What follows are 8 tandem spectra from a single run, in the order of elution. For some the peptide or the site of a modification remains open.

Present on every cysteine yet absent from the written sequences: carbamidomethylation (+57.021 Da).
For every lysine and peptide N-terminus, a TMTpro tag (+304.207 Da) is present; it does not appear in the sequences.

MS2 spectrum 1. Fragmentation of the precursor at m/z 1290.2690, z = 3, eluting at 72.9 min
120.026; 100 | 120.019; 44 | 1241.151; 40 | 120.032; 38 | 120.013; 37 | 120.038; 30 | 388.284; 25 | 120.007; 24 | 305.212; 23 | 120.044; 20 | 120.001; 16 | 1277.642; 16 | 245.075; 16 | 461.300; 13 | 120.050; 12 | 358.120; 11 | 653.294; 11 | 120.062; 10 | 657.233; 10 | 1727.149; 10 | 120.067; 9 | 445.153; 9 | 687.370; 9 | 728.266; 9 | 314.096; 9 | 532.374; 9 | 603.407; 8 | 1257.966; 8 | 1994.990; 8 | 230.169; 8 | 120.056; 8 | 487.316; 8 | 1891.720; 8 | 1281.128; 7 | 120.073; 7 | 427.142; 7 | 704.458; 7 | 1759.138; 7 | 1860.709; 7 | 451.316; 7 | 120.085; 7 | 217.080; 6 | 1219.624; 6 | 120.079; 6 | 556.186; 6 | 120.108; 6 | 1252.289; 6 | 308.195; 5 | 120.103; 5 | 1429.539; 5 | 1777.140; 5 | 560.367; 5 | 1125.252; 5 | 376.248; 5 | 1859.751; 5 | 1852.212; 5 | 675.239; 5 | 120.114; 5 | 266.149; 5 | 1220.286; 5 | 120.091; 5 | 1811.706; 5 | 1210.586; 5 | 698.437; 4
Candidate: not identified

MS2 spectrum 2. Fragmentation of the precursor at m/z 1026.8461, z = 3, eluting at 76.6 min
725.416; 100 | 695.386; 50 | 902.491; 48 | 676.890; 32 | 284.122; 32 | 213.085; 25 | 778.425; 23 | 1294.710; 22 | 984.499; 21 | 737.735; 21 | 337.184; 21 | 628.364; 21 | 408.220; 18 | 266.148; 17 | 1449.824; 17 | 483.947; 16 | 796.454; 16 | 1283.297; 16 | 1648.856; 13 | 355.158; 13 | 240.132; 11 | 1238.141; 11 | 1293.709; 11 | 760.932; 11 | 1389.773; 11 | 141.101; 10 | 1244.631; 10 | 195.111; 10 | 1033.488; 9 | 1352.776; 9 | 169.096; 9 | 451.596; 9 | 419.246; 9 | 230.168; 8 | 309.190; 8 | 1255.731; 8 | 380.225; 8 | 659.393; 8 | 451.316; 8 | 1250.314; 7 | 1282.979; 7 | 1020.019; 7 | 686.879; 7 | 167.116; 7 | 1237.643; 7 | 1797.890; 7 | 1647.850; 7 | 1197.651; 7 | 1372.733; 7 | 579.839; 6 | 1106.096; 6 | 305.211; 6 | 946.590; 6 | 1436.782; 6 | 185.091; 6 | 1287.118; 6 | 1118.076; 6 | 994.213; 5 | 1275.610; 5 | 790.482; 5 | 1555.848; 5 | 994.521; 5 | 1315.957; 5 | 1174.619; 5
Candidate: not identified

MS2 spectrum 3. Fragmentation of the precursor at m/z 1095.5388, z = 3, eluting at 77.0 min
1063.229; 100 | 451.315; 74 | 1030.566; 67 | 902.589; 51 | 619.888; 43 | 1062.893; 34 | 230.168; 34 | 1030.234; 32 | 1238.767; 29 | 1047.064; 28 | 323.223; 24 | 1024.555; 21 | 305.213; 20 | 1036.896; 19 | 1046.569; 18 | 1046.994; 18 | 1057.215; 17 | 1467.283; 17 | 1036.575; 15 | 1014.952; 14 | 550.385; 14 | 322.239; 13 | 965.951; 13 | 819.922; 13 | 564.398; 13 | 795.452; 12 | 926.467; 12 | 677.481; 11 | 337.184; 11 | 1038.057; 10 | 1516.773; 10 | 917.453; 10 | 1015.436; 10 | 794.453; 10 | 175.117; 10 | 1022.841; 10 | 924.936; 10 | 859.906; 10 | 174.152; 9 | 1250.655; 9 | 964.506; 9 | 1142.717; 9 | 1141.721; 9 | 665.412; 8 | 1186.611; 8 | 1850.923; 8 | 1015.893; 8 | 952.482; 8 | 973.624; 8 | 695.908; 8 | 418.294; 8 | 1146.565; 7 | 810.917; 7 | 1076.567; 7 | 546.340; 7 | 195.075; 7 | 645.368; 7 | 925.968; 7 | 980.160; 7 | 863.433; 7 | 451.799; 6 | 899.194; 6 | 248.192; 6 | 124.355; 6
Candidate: KRES(ph)ESESDET(ph)PPAAPQLIK, 30% / KRES(ph)ES(ph)ESDETPPAAPQLIK, 25% / KRES(ph)ESES(ph)DETPPAAPQLIK, 25% / KRESESES(ph)DET(ph)PPAAPQLIK, 5%
Too few site-determining ions to place the modification firmly.
Assignments (best match):
1063.229; 100 parent-H3PO4^3 isotope | 451.315; 74 y1 | 1030.566; 67 ? | 902.589; 51 y5 | 619.888; 43 y9^2 | 1062.893; 34 parent-H3PO4^3 | 230.168; 34 ? | 1030.234; 32 ? | 1238.767; 29 y9 | 1047.064; 28 ? | 323.223; 24 ? | 1024.555; 21 ? | 305.213; 20 intact tag | 1036.896; 19 ? | 1046.569; 18 ? | 1046.994; 18 ? | 1057.215; 17 ? | 1467.283; 17 ? | 1036.575; 15 ? | 1014.952; 14 ? | 550.385; 14 ? | 322.239; 13 ? | 965.951; 13 ? | 819.922; 13 b9-H3PO4^2 | 564.398; 13 y2 | 795.452; 12 ? | 926.467; 12 ? | 677.481; 11 y3 | 337.184; 11 int PPAA | 1038.057; 10 ? | 1516.773; 10 ? | 917.453; 10 ? | 1015.436; 10 ? | 794.453; 10 ? | 175.117; 10 ? | 1022.841; 10 ? | 924.936; 10 ? | 859.906; 10 b9-H2O^2 | 174.152; 9 ? | 1250.655; 9 ? | 964.506; 9 ? | 1142.717; 9 y8 isotope | 1141.721; 9 y8 | 665.412; 8 ? | 1186.611; 8 ? | 1850.923; 8 ? | 1015.893; 8 ? | 952.482; 8 ? | 973.624; 8 y6 | 695.908; 8 ? | 418.294; 8 ? | 1146.565; 7 ? | 810.917; 7 ? | 1076.567; 7 ? | 546.340; 7 b4-H3PO4^2 | 195.075; 7 ? | 645.368; 7 ? | 925.968; 7 ? | 980.160; 7 ? | 863.433; 7 ? | 451.799; 6 y5^2 | 899.194; 6 ? | 248.192; 6 ? | 124.355; 6 ?

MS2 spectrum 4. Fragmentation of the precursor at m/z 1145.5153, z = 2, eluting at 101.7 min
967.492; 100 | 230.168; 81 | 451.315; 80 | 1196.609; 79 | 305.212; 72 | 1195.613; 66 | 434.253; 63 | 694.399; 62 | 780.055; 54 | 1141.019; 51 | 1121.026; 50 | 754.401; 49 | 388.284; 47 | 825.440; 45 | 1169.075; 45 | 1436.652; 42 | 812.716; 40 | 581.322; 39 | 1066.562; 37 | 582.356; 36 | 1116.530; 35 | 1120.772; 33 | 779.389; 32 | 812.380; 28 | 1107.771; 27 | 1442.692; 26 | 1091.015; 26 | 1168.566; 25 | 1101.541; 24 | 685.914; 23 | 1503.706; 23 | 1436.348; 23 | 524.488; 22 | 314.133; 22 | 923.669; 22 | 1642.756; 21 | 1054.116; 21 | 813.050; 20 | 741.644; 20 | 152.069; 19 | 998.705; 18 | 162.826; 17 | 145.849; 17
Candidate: none found

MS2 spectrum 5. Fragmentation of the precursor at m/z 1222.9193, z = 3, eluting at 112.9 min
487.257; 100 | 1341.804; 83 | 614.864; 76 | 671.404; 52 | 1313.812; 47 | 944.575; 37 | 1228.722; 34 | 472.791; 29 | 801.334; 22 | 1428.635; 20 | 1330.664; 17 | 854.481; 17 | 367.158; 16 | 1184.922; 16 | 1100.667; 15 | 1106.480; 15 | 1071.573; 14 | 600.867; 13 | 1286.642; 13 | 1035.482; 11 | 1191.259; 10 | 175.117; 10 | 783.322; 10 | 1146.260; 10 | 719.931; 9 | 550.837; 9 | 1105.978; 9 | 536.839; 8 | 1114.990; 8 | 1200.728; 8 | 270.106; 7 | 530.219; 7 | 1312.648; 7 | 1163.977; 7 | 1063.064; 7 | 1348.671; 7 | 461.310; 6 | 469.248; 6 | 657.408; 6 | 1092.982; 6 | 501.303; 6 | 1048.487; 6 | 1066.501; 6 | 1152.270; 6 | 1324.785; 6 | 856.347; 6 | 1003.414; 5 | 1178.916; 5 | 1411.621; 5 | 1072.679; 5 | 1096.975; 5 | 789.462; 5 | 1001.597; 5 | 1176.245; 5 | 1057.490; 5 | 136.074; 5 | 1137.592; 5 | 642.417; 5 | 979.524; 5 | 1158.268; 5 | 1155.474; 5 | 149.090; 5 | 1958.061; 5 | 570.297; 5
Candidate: none found

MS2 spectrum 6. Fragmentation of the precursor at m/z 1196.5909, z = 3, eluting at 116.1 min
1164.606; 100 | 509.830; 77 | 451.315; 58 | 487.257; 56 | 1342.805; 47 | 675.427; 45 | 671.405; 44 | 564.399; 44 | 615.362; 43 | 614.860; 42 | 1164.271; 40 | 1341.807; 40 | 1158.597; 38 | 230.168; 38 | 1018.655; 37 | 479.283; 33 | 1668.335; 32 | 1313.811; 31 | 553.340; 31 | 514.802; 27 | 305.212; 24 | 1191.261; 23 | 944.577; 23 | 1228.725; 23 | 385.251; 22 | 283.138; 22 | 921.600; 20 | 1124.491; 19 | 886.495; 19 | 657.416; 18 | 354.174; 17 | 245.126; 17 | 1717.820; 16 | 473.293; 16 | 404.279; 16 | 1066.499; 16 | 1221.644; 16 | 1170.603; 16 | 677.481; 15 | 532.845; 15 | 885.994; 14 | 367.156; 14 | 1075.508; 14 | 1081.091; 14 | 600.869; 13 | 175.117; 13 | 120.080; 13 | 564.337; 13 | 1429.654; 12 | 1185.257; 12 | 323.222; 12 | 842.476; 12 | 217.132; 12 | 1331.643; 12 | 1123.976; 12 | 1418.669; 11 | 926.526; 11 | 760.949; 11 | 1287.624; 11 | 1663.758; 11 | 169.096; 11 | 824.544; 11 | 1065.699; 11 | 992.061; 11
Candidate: RVVLGDGVQLPPGDYS(ph)TTPGGTLFSTTPGGTR, 15% / RVVLGDGVQLPPGDYSTTPGGTLFSTT(ph)PGGTR, 10% / RVVLGDGVQLPPGDY(ph)STTPGGTLFSTTPGGTR, 10% / RVVLGDGVQLPPGDYSTT(ph)PGGTLFSTTPGGTR, 10%
Too few site-determining ions to place the modification firmly.
Assignments (best match):
1164.606; 100 ? | 509.830; 77 ? | 451.315; 58 ? | 487.257; 56 y5 | 1342.805; 47 b10 isotope | 675.427; 45 ? | 671.405; 44 b10^2 | 564.399; 44 ? | 615.362; 43 b9^2 isotope | 614.860; 42 b9^2 | 1164.271; 40 ? | 1341.807; 40 b10 | 1158.597; 38 ? | 230.168; 38 ? | 1018.655; 37 ? | 479.283; 33 ? | 1668.335; 32 ? | 1313.811; 31 a10 | 553.340; 31 ? | 514.802; 27 ? | 305.212; 24 intact tag | 1191.261; 23 ? | 944.577; 23 b6 | 1228.725; 23 b9 | 385.251; 22 ? | 283.138; 22 ? | 921.600; 20 ? | 1124.491; 19 ? | 886.495; 19 ? | 657.416; 18 ? | 354.174; 17 ? | 245.126; 17 ? | 1717.820; 16 ? | 473.293; 16 ? | 404.279; 16 ? | 1066.499; 16 ? | 1221.644; 16 ? | 1170.603; 16 ? | 677.481; 15 ? | 532.845; 15 ? | 885.994; 14 ? | 367.156; 14 ? | 1075.508; 14 ? | 1081.091; 14 ? | 600.869; 13 ? | 175.117; 13 y1 | 120.080; 13 imm. F | 564.337; 13 ? | 1429.654; 12 ? | 1185.257; 12 ? | 323.222; 12 ? | 842.476; 12 ? | 217.132; 12 ? | 1331.643; 12 y14-NH3 | 1123.976; 12 ? | 1418.669; 11 ? | 926.526; 11 ? | 760.949; 11 ? | 1287.624; 11 ? | 1663.758; 11 ? | 169.096; 11 ? | 824.544; 11 ? | 1065.699; 11 ? | 992.061; 11 ?

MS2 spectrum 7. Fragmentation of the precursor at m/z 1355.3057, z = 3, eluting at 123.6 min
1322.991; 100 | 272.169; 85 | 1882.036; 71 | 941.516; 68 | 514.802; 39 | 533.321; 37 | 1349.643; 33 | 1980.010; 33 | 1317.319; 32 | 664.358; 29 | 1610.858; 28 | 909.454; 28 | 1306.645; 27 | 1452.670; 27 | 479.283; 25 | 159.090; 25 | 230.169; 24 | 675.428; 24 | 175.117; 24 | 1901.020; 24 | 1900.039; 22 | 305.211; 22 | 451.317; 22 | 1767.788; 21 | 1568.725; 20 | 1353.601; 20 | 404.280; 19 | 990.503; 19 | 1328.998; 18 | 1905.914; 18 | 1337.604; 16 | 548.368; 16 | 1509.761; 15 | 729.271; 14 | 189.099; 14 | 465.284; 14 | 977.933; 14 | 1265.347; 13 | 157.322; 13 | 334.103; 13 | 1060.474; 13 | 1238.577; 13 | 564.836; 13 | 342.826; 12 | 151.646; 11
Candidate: VEMGTSSQNDVDMSWIPQETLNQINKAS(ph)PR, 85%
Assignments:
1322.991; 100 ? | 272.169; 85 y2 | 1882.036; 71 y14-H3PO4 | 941.516; 68 y14-H3PO4^2 | 514.802; 39 ? | 533.321; 37 b2 | 1349.643; 33 parent-NH3^3 | 1980.010; 33 y14 | 1317.319; 32 ? | 664.358; 29 b3 | 1610.858; 28 ? | 909.454; 28 b6 | 1306.645; 27 y19^2 | 1452.670; 27 b11 | 479.283; 25 ? | 159.090; 25 imm. W | 230.169; 24 ? | 675.428; 24 ? | 175.117; 24 y1 | 1901.020; 24 ? | 1900.039; 22 ? | 305.211; 22 intact tag | 451.317; 22 ? | 1767.788; 21 b14-H2O | 1568.725; 20 ? | 1353.601; 20 b10 | 404.280; 19 b1 | 990.503; 19 y14^2 | 1328.998; 18 ? | 1905.914; 18 ? | 1337.604; 16 ? | 548.368; 16 ? | 1509.761; 15 ? | 729.271; 14 ? | 189.099; 14 ? | 465.284; 14 ? | 977.933; 14 ? | 1265.347; 13 ? | 157.322; 13 ? | 334.103; 13 int DMS | 1060.474; 13 ? | 1238.577; 13 b9 | 564.836; 13 ? | 342.826; 12 ? | 151.646; 11 ?

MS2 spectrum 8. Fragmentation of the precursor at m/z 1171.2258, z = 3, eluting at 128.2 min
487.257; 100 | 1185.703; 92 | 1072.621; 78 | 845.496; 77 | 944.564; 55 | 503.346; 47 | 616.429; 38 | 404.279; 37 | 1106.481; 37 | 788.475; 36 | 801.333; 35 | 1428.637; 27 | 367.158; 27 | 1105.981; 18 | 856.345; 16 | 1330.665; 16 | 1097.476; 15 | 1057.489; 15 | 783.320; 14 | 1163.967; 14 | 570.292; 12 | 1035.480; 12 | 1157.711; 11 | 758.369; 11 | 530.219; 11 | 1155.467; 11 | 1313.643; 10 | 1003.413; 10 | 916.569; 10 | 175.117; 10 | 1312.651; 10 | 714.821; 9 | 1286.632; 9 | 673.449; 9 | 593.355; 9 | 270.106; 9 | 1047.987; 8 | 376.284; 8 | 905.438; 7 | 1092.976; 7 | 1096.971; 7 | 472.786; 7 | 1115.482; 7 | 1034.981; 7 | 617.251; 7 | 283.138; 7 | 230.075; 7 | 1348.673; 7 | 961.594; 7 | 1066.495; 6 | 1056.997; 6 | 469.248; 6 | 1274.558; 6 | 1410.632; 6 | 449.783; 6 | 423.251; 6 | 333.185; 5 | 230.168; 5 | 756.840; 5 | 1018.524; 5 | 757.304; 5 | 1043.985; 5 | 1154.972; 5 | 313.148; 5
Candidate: VVLGDGVQLPPGDYSTT(ph)PGGTLFSTT(ph)PGGTR, 55% / VVLGDGVQLPPGDYS(ph)TTPGGTLFSTT(ph)PGGTR, 20% / VVLGDGVQLPPGDY(ph)STTPGGTLFSTT(ph)PGGTR, 10% / VVLGDGVQLPPGDYST(ph)TPGGTLFSTT(ph)PGGTR, 10%
Too few site-determining ions to place the modification firmly.
Assignments (best match):
487.257; 100 y5 | 1185.703; 92 b9 | 1072.621; 78 b8 | 845.496; 77 b6 | 944.564; 55 b7 | 503.346; 47 b2 | 616.429; 38 b3 | 404.279; 37 b1 | 1106.481; 37 ? | 788.475; 36 b5 | 801.333; 35 ? | 1428.637; 27 y14 | 367.158; 27 int PPGD | 1105.981; 18 ? | 856.345; 16 y8 | 1330.665; 16 y14-H3PO4 | 1097.476; 15 ? | 1057.489; 15 ? | 783.320; 14 ? | 1163.967; 14 y22^2 | 570.292; 12 y6-H3PO4 | 1035.480; 12 ? | 1157.711; 11 a9 | 758.369; 11 y8-H3PO4 | 530.219; 11 int PPGDY | 1155.467; 11 y22-NH3^2 | 1313.643; 10 ? | 1003.413; 10 y9 | 916.569; 10 a7 | 175.117; 10 y1 | 1312.651; 10 ? | 714.821; 9 y14^2 | 1286.632; 9 ? | 673.449; 9 b4 | 593.355; 9 ? | 270.106; 9 int PGD | 1047.987; 8 ? | 376.284; 8 a1 | 905.438; 7 y9-H3PO4 | 1092.976; 7 ? | 1096.971; 7 ? | 472.786; 7 ? | 1115.482; 7 ? | 1034.981; 7 ? | 617.251; 7 int PPGDYS | 283.138; 7 ? | 230.075; 7 int GDG | 1348.673; 7 ? | 961.594; 7 ? | 1066.495; 6 ? | 1056.997; 6 ? | 469.248; 6 y5-H2O | 1274.558; 6 y12 | 1410.632; 6 y14-H2O | 449.783; 6 ? | 423.251; 6 ? | 333.185; 5 y3 | 230.168; 5 ? | 756.840; 5 ? | 1018.524; 5 y10-H3PO4 | 757.304; 5 ? | 1043.985; 5 ? | 1154.972; 5 y22-H2O^2 | 313.148; 5 int PGGT

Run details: The study covers Homo sapiens and Bos taurus. The study develops a post-labelling treatment to reverse over-labelling of serine, threonine and tyrosine residues by NHS-ester isobaric (TMT) reagents, aiming to improve identification and quantitation. A BSA/casein digest was treated with methanol, ammonium hydroxide, hydroxylamine or methylamine, and TMTpro-labelled Expi293 human cell peptides were quenched with Tris, hydroxylamine or methylamine, then pooled and phospho-enriched to test compatibility with phosphopeptides. Tryptic digests labelled with TMTpro, quenched/treated with Tris, hydroxylamine or methylamine (or methanol, ammonium hydroxide for protein mix, 3 h); channels pooled and phosphopeptides enriched with magnetic Zr IMAC beads; LC-MS/MS on Orbitrap Ascend. Experimental condition: strain: Expi293; material: cell line tryptic peptides; treatment: pooled quench conditions; extract: phosphopeptide enriched (Zr IMAC); pooled channels: Tris, hydroxylamine, methylamine quench. Protease used: trypsin. The spectra come from Orbitrap Ascend, and fragmentation was by HCD.